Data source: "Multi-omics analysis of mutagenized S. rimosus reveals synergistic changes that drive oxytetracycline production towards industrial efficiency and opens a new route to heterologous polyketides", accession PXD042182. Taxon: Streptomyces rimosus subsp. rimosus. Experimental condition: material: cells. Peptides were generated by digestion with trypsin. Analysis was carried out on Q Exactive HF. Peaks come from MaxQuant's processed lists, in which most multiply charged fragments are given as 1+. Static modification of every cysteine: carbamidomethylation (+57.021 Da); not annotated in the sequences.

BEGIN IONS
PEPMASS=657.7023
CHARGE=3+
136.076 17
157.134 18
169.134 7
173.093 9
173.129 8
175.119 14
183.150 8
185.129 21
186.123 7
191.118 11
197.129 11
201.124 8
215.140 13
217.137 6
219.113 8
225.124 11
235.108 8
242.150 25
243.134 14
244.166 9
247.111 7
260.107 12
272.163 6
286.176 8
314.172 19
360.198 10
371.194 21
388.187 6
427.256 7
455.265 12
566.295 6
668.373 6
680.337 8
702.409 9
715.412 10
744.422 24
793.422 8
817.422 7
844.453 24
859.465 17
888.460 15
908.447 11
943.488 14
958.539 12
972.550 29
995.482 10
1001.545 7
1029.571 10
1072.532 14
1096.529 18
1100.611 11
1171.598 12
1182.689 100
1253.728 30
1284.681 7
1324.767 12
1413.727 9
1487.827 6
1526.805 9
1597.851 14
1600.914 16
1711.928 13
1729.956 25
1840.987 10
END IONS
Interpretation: LQEIYAAPIKEELIGQR (99%)
Modifications: none
Molecular formula: C89H147N23O27
Precursor error: +0.7 ppm
Matched intensity: 48%
Bond coverage: 11 of 16
From protein: Oxidoreductase (SRIMR7_22680, A0ABY3Z624)
Location: 107-123
Species: Streptomyces rimosus
Measured neutral mass: 1970.085 Da
Explained peaks: imm Y at 136.076, y1 at 175.119, int. EI-CO at 215.140, b2-NH3 at 225.124, int. YA at 235.108, b2 at 242.150, int. EI at 243.134, y3 at 360.198, b3 at 371.194, y6 at 715.412, y13++ at 744.422, y7 at 844.453, y8 at 972.550, y10 at 1182.689, y11 at 1253.728, y12 at 1324.767, y13 at 1487.827, y14 at 1600.914, y15 at 1729.956, y16-NH3 at 1840.987